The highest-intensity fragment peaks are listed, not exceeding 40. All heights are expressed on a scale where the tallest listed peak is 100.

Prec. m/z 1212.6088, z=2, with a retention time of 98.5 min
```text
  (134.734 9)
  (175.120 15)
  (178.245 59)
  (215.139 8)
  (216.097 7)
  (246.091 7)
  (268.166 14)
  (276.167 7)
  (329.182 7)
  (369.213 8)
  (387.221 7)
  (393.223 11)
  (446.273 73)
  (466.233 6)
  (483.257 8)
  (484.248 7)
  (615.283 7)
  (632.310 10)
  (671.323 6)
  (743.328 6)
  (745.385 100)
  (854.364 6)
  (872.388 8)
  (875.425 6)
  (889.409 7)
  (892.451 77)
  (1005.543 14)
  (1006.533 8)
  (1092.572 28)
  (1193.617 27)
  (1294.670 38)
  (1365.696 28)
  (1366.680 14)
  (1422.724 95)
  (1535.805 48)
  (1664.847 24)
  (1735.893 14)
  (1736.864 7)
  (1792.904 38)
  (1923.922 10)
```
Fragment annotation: 175.120 [y1], 276.167 [y2], 446.273 [y4], 745.385 [y7], 892.451 [y8], 1005.543 [y9], 1092.572 [y10], 1193.617 [y11], 1294.670 [y12], 1365.696 [y13], 1422.724 [y14], 1535.805 [y15], 1664.847 [y16], 1735.893 [y17], 1792.904 [y18], 1923.922 [y19], 387.221 [b4], 632.310 [b6], 889.409 [b9], 875.425 [y8-NH3], 268.166 [b3-H2O], 369.213 [b4-H2O], 483.257 [b5-H2O], 484.248 [b5-NH3], 615.283 [b6-NH3], 671.323 [b7-H2O], 743.328 [b8-NH3], 872.388 [b9-NH3], 215.139 [TI internal], 216.097 [TN internal], 246.091 [NM internal], 329.182 [ITN internal]
Top hit: ATITNMGAELGATTSIFPSDAVTR
Reliability: near certain
Alternatives: n/a
Chemical formula: C103H170N28O37S
Theoretical neutral mass: 2423.2002 Da
Precursor mass error: +1.2 ppm
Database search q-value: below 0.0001
Residues whose order the peaks leave open: A1-T4, P18-D20, A21-V22

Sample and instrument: Sample: Moorella thermoacetica ATCC 39073. Conditions of this sample: strain: ATCC 39073. The proteins underwent trypsin digestion. Acquisition: HCD on Orbitrap Fusion Lumos.